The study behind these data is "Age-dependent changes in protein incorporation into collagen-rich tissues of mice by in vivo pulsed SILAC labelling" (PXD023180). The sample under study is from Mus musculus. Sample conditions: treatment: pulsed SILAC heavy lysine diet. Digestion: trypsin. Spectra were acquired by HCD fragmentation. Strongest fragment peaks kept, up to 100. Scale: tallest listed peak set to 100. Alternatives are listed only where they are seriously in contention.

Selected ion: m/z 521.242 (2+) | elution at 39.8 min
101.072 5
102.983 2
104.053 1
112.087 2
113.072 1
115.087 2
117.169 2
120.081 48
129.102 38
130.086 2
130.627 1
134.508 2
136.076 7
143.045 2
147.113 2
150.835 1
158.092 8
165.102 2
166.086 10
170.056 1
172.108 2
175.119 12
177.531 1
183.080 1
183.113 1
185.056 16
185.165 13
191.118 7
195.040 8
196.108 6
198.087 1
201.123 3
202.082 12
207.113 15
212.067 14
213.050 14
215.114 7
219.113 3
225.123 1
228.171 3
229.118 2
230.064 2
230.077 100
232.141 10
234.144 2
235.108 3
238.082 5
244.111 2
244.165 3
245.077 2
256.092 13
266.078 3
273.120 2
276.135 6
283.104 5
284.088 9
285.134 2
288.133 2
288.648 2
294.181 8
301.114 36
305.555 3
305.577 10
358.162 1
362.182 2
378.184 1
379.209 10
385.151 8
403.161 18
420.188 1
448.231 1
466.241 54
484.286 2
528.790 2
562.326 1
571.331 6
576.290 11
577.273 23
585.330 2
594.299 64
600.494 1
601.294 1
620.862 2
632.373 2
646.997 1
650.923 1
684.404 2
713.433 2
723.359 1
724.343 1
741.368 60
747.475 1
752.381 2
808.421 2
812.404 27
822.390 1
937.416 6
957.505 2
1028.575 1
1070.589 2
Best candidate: DNAFQSFGR (very strong)
PTMs: none
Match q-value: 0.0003
Protein match: Chondroadherin (Chad, O55226)
Residues: 235-243
Species: Mus musculus
Neutral mass: 1040.469 Da
Labelled peaks: 230.077 b2 | 594.299 y5 | 741.368 y6 | 466.241 y4 | 120.081 imm F | 301.114 b3 | 812.404 y7 | 577.273 y5-17 | 207.113 int(SF-28) | 212.067 b2-18 | 213.050 b2-17 | 202.082 a2 | 175.119 y1 | 576.290 y5-18 | 232.141 y2 | 379.209 y3 | 284.088 b3-17 | 158.092 y1-17 | 191.118 int(AF-28) | 215.114 y2-17 | 276.135 int(FQ) | 101.072 imm Q | 283.104 b3-18 | 219.113 int(AF) | 235.108 int(SF) | 362.182 y3-17 | 273.120 a3 | 288.648 y5-18^2 | 112.087 imm R-17 | 723.359 y6-18 | 448.231 y4-18 | 724.343 y6-17 | 420.188 int(QSFG)